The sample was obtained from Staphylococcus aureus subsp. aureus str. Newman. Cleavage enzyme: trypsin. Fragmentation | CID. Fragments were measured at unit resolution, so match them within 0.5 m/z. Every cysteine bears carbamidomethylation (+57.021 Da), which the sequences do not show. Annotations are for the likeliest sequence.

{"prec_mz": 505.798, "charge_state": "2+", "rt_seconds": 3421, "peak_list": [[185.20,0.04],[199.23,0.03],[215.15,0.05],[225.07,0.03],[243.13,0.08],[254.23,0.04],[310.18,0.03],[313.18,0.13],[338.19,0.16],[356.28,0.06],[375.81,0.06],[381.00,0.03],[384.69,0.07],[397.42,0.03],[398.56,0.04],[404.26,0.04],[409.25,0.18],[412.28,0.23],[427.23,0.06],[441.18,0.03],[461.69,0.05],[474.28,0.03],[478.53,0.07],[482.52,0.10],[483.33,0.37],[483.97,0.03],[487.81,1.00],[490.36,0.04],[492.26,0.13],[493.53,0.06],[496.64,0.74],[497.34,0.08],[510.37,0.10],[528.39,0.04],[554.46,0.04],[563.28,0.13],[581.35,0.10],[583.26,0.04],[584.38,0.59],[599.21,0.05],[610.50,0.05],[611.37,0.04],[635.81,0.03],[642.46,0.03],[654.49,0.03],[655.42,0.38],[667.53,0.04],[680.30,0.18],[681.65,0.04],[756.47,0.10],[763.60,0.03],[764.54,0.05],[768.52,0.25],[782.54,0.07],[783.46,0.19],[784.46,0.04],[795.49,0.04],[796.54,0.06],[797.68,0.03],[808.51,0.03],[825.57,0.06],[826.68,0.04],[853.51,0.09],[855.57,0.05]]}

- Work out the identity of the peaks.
  y1 185.20 | y2 313.18 | y3 412.28 | y4 483.33 | y5 584.38 | y6 655.42 | y7 768.52 | b2 243.13 | b3 356.28 | b4 427.23 | b5 528.39 | b2-18 225.07 | b3-18 338.19 | b4-18 409.25 | b5-18 510.37 | b6-18 581.35 | b8-18 808.51 | a2 215.15 | precursor-18^2 496.64

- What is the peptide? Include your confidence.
  ELLATAVQR[Label:13C(6)15N(4)] (0.99)

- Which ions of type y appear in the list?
  y1, y2, y3, y4, y5, y6 and y7.

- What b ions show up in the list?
  b2, b3, b4 and b5.